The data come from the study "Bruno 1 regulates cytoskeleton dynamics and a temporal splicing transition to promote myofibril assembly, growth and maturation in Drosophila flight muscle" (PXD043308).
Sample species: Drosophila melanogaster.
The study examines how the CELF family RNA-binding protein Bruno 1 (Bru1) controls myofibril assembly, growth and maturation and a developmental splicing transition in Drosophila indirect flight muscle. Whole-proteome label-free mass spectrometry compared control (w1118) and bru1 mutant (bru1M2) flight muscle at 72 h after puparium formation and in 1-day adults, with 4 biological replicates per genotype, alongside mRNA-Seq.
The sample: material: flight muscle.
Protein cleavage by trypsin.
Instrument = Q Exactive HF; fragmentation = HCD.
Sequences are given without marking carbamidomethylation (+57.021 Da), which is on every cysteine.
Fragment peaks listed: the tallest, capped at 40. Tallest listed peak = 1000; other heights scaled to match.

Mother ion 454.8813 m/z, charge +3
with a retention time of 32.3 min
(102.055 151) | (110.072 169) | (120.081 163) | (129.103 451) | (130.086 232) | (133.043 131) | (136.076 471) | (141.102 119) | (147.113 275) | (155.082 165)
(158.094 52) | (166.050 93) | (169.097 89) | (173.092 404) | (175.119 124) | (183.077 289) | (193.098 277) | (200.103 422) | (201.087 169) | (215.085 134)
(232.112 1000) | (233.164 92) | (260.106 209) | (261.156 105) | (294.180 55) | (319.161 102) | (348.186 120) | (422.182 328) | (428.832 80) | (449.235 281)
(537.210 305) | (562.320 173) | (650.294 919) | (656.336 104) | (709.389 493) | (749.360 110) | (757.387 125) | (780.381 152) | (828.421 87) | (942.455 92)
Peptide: AEGYNATSIHGDK
P(correct): 99%
Modifications: none
Theoretical neutral mass: 1361.6212 Da
Precursor mass error: +0.7 ppm
Explained intensity: 33%
Cleavages seen: 6 of 12
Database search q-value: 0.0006
Protein: RNA helicase (mahe, Q9W3M7)
Residues: 513-525
Taxon: Drosophila melanogaster
Ions assigned: 102.06 immonium E | 110.07 immonium H | 129.10 y1-H2O | 130.09 y1-NH3 | 136.08 immonium Y | 147.11 y1 | 173.09 a2 | 183.08 b2-H2O | 201.09 b2 | 319.16 y3 | 656.34 y6 | 757.39 y7 | 828.42 y8